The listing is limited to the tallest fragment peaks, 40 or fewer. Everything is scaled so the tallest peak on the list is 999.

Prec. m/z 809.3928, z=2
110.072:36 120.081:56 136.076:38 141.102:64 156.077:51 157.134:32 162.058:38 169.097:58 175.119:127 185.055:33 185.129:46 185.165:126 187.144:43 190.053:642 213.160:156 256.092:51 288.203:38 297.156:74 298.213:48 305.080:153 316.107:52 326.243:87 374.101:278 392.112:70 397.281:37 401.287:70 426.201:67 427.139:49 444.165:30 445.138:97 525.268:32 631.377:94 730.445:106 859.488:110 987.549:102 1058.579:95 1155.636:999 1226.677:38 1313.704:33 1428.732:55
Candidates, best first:
#1 (+42.01)-M(+15.99)DSAPAQEVTELLR, probability 99%
Calculated mass: 1616.7716 Da; Mass error: -0.3 ppm; Explained intensity: 76%; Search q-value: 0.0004; Observed mass: 1616.771 Da
What each peak is:
141.102  internal-AP-28
162.058  a1
169.097  internal-AP
175.119  y1
190.053  b1
288.203  y2
297.156  internal-PAQ
305.080  b2
374.101  b3-18
392.112  b3
401.287  y3
445.138  b4-18
525.268  internal-PAQEV
631.377  y5
730.445  y6
859.488  y7
987.549  y8
1058.579  y9
1155.636  y10
1226.677  y11
1313.704  y12
1428.732  y13

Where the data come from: The study's record names Spodoptera frugiperda and Trichoplusia ni. Recorded for this sample: strain: Sf21; material: cells; extract: tryptic peptides, high pH reversed-phase prefractionated; method: MaxQuant Andromeda peak list, HCD FTMS. The sample was digested using trypsin. Peaks come from MaxQuant's processed lists, in which most multiply charged fragments are given as 1+.